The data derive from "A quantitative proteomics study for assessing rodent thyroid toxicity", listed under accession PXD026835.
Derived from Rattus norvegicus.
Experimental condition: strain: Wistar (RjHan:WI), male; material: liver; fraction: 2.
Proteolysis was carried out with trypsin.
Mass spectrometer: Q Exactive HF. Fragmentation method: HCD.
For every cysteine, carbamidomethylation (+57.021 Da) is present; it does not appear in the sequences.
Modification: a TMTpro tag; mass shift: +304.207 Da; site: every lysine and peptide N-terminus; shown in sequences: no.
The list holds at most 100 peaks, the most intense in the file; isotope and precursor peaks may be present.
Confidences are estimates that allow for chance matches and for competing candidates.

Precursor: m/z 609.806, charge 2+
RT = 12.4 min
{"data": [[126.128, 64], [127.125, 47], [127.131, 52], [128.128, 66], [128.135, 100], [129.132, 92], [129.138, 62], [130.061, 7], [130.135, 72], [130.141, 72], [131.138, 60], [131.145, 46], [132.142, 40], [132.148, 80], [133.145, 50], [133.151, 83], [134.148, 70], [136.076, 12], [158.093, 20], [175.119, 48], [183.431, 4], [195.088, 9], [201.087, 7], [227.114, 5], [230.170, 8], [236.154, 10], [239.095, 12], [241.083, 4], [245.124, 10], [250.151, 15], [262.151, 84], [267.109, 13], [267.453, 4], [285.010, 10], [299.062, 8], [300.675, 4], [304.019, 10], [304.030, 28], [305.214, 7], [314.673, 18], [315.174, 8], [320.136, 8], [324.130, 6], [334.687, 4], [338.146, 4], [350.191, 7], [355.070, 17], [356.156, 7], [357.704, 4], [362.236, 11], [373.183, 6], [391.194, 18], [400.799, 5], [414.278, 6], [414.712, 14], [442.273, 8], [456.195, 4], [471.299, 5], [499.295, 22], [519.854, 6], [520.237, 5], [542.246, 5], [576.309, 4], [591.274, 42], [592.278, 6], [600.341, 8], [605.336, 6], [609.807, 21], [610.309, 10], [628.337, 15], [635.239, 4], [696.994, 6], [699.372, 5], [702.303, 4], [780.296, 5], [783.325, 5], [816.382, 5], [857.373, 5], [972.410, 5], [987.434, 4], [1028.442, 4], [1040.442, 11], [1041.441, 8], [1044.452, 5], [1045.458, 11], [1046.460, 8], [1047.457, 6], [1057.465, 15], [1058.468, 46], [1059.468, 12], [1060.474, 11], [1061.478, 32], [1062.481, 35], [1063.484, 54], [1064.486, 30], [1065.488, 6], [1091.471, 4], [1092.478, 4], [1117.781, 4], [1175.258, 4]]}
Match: GHEAEESR - 99%
PTMs: only the fixed ones
Elemental formula: C43[13C]7H80N14[15N]2O19
Monoisotopic mass: 1217.5961 Da
Intensity explained: 70%
Organism: Rattus norvegicus
Observed mass: 1217.597 Da
Marked peaks:
  126.128 reporter
  127.125 reporter
  127.131 reporter
  128.128 reporter
  128.135 reporter
  129.132 reporter
  129.138 reporter
  130.135 reporter
  130.141 reporter
  131.138 reporter
  131.145 reporter
  132.142 reporter
  132.148 reporter
  133.145 reporter
  133.151 reporter
  134.148 reporter
  158.093 y1-NH3
  175.119 y1
  245.124 y2-NH3
  262.151 y2
  305.214 intact tag
  320.136 internal-HEA-H2O
  338.146 internal-HEA
  350.191 b4^2+
  362.236 b1
  373.183 y3-H2O
  391.194 y3
  414.712 b5^2+
  471.299 a2
  499.295 b2
  520.237 y4
  591.274 y5
  592.278 y5 13C
  600.341 a3
  609.807 precursor^2+
  610.309 precursor^2+ 13C
  628.337 b3
  699.372 b4
  702.303 y6-H2O
  857.373 y7